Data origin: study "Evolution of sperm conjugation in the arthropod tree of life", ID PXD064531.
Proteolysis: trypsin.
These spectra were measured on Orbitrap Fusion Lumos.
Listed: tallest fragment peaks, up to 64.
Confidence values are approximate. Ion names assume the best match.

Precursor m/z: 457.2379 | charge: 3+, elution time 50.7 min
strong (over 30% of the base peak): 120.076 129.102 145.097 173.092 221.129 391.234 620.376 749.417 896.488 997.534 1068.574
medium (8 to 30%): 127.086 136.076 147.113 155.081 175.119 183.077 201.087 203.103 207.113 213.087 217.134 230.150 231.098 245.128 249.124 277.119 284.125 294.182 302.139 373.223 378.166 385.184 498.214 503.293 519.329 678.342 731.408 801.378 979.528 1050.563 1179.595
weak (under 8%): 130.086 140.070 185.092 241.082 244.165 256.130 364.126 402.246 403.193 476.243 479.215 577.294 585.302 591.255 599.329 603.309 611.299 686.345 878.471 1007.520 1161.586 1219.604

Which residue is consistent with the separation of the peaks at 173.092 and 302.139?
Delta = 129.047; match: glutamate (E) (residue mass 129.043).

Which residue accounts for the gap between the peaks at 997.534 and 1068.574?
Gap of 71.040 observed, consistent with residue mass 71.037 for alanine (A).

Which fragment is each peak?
m/z 147.113: y1 +K
m/z 294.182: y2 +F
m/z 391.234: y3 +P
m/z 519.329: y4 +K
m/z 620.376: y5 +T
m/z 749.417: y6 +E
m/z 896.488: y7 +F
m/z 997.534: y8 +T
m/z 1068.574: y9 +A
m/z 173.092: b2 +AT
m/z 302.139: b3 +E
m/z 129.102: y1-18
m/z 130.086: y1-17
m/z 373.223: y3-18
m/z 731.408: y6-18
m/z 878.471: y7-18
m/z 979.528: y8-18
m/z 1050.563: y9-18
m/z 1179.595: y10-18
m/z 155.081: b2-18
m/z 284.125: b3-18
m/z 145.097: a2
m/z 183.077: int EA-18
m/z 201.087: int EA
m/z 203.103: int TE-28
m/z 213.087: int TE-18
m/z 217.134: int PF-28
m/z 221.129: int TF-28
m/z 230.150: int TK
m/z 231.098: int TE
m/z 245.128: int PF
m/z 249.124: int TF
m/z 277.119: int FE
m/z 378.166: int TFE
m/z 479.215: int TFET

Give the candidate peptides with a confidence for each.
1. ATEATFETKPFK [almost certain]

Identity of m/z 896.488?
Ion: y7. m/z: 896.488. Corresponds to the last 7 residues (FETKPFK), charge 1+.

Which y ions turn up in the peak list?
y1, y2, y3, y4, y5, y6, y7, y8 and y9.